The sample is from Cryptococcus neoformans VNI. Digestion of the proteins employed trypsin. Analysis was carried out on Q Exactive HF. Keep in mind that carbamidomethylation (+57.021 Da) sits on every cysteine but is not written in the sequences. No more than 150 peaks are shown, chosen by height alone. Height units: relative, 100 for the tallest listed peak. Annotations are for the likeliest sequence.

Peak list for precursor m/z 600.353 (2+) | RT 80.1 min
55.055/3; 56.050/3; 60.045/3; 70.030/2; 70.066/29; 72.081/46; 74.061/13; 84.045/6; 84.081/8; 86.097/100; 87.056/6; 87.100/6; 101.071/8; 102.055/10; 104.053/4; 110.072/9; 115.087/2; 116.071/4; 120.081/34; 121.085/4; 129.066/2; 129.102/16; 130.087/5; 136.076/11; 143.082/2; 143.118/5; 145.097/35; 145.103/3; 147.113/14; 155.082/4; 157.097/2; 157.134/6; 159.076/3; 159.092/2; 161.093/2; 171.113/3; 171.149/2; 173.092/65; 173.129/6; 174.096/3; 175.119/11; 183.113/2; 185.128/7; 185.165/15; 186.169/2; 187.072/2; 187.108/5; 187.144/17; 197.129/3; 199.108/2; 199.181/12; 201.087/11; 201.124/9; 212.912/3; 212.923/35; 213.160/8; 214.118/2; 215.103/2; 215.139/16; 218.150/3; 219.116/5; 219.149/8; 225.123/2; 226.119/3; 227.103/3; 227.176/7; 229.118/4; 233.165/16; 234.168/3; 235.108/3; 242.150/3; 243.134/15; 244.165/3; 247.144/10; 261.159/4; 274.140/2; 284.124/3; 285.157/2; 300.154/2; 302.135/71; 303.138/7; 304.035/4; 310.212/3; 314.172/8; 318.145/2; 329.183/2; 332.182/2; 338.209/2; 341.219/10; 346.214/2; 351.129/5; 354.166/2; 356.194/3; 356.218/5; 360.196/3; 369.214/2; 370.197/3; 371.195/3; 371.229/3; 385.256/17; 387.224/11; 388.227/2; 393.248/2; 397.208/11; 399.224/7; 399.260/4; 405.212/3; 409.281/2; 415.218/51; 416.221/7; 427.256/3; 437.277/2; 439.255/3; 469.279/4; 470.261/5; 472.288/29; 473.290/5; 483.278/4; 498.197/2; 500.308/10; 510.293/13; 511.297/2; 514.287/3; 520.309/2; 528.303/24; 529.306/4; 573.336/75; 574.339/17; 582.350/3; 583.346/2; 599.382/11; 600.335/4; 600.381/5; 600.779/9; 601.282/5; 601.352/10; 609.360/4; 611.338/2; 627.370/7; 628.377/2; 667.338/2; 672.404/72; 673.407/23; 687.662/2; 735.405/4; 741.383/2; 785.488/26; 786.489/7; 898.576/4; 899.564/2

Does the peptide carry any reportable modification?
Modifications to report: none.

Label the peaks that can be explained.
y1 +R: 175.119
y3 +PL: 385.256
y4 +S: 472.288
y5 +T: 573.336
y6 +V: 672.404
y7 +L: 785.488
y7 2+: 393.248
y8 +L: 898.576
b2 +TA: 173.092
b3 +E: 302.135
b4 +L: 415.218
b5 +L: 528.303
b6 +V: 627.370
b2-H2O: 155.082
b3-H2O: 284.124
b4-H2O: 397.208
b5-H2O: 510.293
b6-H2O: 609.360
a1: 74.061
a2: 145.097
a3: 274.140
a4: 387.224
a5: 500.308
internal VT-CO: 173.129
internal VT-H2O: 183.113
internal LV-CO: 185.165
internal LL-CO: 199.181
internal AE: 201.087
internal VT: 201.124
internal LV: 213.160
internal EL-CO: 215.139
internal EL-H2O: 225.123
internal LL: 227.176
internal EL: 243.134
internal AEL: 314.172
internal ELL-H2O: 338.209
internal ELL: 356.218
internal TSPL: 399.224
internal AELL: 427.256
Imm-S: 60.045
Imm-P: 70.066
Imm-V: 72.081
Imm-E-H2O: 84.045
Imm-L/I: 86.097
Imm-E: 102.055
Imm-L/I iso1: 87.100
b2 iso1: 174.096
internal LV-CO iso1: 186.169
b3 iso1: 303.138
a4 iso1: 388.227
b4 iso1: 416.221
y4 iso1: 473.290
b5-H2O iso1: 511.297
b5 iso1: 529.306
y5 iso1: 574.339
b6 iso1: 628.377
y6 iso1: 673.407
y7 iso1: 786.489

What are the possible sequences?
TAELLVTSPLR, high, 99%

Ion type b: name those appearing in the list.
b2, b3, b4, b5 and b6.